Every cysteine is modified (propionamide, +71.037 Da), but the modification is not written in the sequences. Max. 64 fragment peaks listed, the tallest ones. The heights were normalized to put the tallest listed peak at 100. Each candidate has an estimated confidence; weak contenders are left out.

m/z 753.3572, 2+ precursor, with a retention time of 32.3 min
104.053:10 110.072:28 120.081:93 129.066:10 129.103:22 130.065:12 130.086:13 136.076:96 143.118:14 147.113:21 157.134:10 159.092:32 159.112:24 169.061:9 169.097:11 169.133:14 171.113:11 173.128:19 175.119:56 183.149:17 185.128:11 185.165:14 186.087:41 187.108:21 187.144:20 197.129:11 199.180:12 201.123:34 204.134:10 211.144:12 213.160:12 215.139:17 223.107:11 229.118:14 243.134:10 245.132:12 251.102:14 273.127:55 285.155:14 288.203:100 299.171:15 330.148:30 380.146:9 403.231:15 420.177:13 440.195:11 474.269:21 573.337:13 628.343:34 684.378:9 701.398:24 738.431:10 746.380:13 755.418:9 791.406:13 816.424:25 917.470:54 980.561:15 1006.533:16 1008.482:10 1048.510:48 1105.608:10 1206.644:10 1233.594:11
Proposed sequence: (fo)-MLGQMTDQVADLR
Conf.: 70%
Alternatives: another sequence or form (30%)
Peak assignments:
104.053	imm M
175.119	y1
245.132	a2
273.127	b2
288.203	y2
299.171	LGQ internal
330.148	b3
403.231	y3
440.195	b4-H2O
474.269	y4
573.337	y5
684.378	y6-NH3
701.398	y6
816.424	y7
917.470	y8
1048.510	y9
1233.594	y11

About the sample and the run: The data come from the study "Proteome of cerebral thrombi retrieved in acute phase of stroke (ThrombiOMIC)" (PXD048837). Sampled organism(s): Homo sapiens. Proteins were digested with trypsin. Spectra were recorded on Q Exactive using HCD fragmentation.